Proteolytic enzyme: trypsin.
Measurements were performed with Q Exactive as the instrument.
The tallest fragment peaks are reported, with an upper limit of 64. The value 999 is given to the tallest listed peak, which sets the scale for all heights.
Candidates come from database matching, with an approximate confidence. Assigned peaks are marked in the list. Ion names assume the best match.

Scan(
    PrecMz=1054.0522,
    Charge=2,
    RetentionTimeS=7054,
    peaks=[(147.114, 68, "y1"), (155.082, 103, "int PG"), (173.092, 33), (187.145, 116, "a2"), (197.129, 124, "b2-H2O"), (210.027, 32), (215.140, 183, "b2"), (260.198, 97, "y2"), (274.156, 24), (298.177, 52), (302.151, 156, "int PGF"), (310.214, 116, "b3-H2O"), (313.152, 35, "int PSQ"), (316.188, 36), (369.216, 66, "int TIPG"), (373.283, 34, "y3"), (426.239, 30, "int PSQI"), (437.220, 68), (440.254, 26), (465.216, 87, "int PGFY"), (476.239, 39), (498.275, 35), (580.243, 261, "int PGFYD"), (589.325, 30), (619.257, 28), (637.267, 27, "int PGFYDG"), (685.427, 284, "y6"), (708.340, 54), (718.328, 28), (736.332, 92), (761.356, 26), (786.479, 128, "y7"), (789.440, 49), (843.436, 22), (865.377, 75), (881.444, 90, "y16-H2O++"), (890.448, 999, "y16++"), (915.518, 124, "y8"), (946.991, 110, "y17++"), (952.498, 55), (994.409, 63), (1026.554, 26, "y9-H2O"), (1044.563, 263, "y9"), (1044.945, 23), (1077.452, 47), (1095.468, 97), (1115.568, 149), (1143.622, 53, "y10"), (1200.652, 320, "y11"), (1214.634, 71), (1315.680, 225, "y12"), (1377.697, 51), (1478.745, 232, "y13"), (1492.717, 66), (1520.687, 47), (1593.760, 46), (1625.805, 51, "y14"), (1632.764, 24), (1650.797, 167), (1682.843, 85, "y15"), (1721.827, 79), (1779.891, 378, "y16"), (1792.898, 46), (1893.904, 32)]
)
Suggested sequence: ITIPGFYDGVEETPSQILK
Confidence: 99%
PTMs: none | Calculated mass: 2106.0885 Da | Precursor error: +0.6 ppm | Order taken from the database: I1-T2, P14-Q16